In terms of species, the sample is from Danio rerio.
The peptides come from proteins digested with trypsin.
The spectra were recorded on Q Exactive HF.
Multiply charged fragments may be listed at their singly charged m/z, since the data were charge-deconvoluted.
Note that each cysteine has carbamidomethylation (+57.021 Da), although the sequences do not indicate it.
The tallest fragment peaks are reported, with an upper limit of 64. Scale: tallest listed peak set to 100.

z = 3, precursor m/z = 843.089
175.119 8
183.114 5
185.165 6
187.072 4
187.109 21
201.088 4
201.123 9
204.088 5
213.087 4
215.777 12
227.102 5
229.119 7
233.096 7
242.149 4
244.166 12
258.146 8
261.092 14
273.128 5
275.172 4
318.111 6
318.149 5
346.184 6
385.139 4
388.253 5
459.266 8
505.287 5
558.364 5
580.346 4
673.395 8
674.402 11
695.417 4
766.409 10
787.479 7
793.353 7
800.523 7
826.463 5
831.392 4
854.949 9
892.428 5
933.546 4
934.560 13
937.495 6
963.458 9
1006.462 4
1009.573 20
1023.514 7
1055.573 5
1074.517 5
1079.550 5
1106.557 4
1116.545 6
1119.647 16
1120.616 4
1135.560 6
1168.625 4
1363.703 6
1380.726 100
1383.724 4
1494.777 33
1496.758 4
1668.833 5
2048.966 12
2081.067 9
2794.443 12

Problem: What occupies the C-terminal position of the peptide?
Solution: Lysine (K)

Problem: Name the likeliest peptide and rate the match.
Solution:
1) SVMEGESVTLNPDLTQMHGIIQK - 99%

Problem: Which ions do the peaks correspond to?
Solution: 187.109 -> b2, 258.146 -> y2-NH3, 275.172 -> y2, 318.111 -> int MEG, 318.149 -> b3, 388.253 -> y3, 558.364 -> y5, 695.417 -> y6, 826.463 -> y7, 854.949 -> y15²⁺, 937.495 -> y8-NH3, 1055.573 -> y9, 1363.703 -> y12-NH3, 1380.726 -> y12, 1494.777 -> y13, 2081.067 -> y19

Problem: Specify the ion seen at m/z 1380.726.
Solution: Peak m/z 1380.726 -> y12: the last 12 residues (PDLTQMHGIIQK), charge 1+.

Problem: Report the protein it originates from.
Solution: Uncharacterized protein wu:fi37e09 isoform X1 (wu:fi37e09, A0A8M1RI06), residues 27 to 49.